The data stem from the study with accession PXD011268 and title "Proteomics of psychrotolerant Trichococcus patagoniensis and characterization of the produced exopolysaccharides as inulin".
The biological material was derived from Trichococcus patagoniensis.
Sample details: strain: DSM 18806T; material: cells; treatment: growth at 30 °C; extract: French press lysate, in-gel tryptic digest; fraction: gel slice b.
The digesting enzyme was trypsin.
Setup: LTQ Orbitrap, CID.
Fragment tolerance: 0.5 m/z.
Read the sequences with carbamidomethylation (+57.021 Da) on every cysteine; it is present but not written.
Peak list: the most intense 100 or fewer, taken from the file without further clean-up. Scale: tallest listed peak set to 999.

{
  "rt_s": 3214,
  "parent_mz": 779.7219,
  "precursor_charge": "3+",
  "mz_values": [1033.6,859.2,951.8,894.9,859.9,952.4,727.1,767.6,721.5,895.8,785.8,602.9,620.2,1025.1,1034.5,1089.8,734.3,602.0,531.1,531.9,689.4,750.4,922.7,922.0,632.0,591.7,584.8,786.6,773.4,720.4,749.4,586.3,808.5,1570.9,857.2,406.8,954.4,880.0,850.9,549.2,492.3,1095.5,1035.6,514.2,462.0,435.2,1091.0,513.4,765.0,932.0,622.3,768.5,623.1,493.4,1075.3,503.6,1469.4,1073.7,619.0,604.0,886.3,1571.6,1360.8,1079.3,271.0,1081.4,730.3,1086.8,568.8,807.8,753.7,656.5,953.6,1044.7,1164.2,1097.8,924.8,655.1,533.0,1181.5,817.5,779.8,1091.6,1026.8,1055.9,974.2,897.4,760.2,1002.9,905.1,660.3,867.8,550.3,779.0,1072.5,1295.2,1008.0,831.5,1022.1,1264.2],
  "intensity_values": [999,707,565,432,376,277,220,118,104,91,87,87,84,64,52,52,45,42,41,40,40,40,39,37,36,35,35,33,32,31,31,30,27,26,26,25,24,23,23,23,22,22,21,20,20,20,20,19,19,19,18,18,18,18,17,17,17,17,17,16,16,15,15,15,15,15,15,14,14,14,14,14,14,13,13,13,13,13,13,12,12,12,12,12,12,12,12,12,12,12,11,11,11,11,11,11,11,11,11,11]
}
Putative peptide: ASIYNAFPYEGVKELTEFMK
Estimated probability: 0.99
Mods: none | Elemental formula: C109H161N23O32S | Calculated mass: 2336.1399 Da | Error: +1.7 ppm | Matched intensity: 54% | Bond coverage: 6 of 19 | Species: Trichococcus patagoniensis | Neutral mass: 2336.144 Da | Order taken from the database: A1-S2, P8-K20
Ion assignments: y13 at 1570.9 | y14²⁺ at 859.2 | y15²⁺ at 894.9 | y16²⁺ at 951.8 | y17²⁺ at 1033.6 | y17³⁺ at 689.4 | y18³⁺ at 727.1 | b5 at 549.2 | b6 at 620.2 | b5-H2O at 531.1 | b7-H2O at 749.4 | y13²⁺ or b14²⁺ at 785.8